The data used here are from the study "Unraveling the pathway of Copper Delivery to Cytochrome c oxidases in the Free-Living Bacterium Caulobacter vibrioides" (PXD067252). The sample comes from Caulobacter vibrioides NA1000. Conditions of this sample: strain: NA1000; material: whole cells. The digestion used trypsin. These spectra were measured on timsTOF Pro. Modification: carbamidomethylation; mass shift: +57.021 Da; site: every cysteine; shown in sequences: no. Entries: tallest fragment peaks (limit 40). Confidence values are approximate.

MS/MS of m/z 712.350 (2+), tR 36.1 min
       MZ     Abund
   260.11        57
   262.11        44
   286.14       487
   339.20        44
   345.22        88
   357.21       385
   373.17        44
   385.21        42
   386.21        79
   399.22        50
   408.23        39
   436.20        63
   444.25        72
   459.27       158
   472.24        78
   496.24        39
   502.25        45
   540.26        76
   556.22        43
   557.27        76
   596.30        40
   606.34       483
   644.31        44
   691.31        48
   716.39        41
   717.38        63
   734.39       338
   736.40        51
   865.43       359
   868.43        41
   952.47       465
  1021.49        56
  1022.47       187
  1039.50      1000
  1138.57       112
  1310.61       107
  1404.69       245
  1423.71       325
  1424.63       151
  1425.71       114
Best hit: LGDVSSMQFNGLR (firm)
PTMs: none
Elemental formula: C60H98N18O20S
Calculated mass: 1422.6925 Da
Bond coverage: 9 of 12
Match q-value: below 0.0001
Species: Caulobacter vibrioides
Observed mass: 1422.685 Da
Labelled peaks:
y3 345.22
y4 459.27
y5 606.34
y6 734.39
y7 865.43
y8 952.47
y9 1039.50
y10 1138.57
y12 1310.61
b3 286.14
b4 385.21
b5 472.24
y9-H2O 1021.49
y9-NH3 1022.47
a4 357.21
int(MQ) 260.11